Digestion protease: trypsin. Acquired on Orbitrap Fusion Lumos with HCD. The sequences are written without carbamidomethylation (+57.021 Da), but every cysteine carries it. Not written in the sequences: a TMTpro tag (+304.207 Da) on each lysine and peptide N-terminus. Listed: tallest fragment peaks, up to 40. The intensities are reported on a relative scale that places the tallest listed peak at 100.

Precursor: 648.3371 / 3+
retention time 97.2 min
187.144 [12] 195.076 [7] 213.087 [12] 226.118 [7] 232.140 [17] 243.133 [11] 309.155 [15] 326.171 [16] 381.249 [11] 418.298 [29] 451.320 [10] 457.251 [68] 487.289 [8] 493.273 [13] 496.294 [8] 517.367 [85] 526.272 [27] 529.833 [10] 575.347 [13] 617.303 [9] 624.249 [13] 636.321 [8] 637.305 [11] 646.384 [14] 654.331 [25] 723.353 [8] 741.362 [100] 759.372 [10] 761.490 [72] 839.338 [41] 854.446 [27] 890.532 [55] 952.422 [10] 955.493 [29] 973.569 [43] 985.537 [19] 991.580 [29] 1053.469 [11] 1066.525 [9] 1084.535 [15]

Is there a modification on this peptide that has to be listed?
Yes, it is modified: phosphorylation on S10.

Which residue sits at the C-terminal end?
Arginine, written R.

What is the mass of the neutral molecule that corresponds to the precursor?
1941.989 Da, i.e. (m/z − 1.00728) × 3.

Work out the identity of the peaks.
232.140: y2
457.251: y4
624.249: y5
839.338: y7
952.422: y8
1053.469: y9
418.298: b1
517.367: b2
761.490: b4
890.532: b5
991.580: b6
526.272: y5-H3PO4
654.331: y6-H3PO4
741.362: y7-H3PO4
854.446: y8-H3PO4
955.493: y9-H3PO4
1084.535: y10-H3PO4
973.569: b6-H2O
226.118: internal PQ
243.133: internal LE

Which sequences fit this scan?
LVMLETLSQS[Phospho]PQGR 99%

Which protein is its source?
Poly(rC)-binding protein 1 (PCBP1, Q15365), residues 164 to 177.

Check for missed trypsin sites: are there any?
Missed sites: 0.